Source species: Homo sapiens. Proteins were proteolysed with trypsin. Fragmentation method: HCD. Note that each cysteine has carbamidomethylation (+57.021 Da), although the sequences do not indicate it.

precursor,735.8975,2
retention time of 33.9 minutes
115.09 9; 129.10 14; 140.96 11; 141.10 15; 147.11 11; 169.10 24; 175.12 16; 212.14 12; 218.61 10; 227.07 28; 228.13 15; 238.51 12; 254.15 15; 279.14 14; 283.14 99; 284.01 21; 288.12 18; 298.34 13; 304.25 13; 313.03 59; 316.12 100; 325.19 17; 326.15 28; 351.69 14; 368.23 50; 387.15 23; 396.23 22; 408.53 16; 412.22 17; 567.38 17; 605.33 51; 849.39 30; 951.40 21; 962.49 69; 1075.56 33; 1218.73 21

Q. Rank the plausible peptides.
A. PANILLDEHGHVR (very strong, 99%)

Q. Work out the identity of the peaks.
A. 283.14 = b3, 962.49 = y8, 605.33 = y5, 368.23 = a4, 1075.56 = y9, 849.39 = y7, 169.10 = b2, 396.23 = b4, 175.12 = y1, 141.10 = a2

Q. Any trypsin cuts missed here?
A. None were missed.